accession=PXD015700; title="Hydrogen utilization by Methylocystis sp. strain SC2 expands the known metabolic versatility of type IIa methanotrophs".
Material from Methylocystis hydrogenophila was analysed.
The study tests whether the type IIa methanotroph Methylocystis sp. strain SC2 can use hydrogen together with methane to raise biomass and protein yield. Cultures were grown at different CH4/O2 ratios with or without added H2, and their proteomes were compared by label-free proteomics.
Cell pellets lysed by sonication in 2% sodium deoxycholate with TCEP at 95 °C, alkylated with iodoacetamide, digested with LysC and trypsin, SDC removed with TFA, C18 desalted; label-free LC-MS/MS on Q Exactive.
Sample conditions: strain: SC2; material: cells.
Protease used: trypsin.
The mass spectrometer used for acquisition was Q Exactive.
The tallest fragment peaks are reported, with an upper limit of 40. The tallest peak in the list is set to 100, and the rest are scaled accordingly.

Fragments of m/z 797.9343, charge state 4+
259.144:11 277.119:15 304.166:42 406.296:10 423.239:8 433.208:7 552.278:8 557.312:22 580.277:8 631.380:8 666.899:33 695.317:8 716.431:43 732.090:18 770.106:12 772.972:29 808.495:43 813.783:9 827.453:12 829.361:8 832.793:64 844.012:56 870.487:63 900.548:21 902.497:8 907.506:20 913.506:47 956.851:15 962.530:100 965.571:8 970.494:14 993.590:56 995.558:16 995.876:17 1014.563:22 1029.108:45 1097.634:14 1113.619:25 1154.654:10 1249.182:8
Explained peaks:
mz,ion
259.144,y2-NH3
277.119,int FE
304.166,b3
433.208,int GVFE
580.277,b5
631.380,y11 2+
666.899,y12 2+
695.317,b13 2+
716.431,y13 2+
732.090,y21 3+
770.106,y22 3+
772.972,y14 2+
808.495,y15 2+
813.783,y23 3+
832.793,y24 3+
844.012,y16 2+
870.487,y25 3+
900.548,y17 2+
913.506,y26 3+
962.530,y27 3+
993.590,y19 2+
995.558,y28 3+
1014.563,y29 3+
1029.108,y20 2+
1097.634,y21 2+
1154.654,y22 2+
ID: FGVFELGMNHAGEIAALVAQVRPHVAVVTR - 0.99
PTMs: none | Precursor error: +0.1 ppm | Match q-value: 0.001 | Measured neutral mass: 3187.708 Da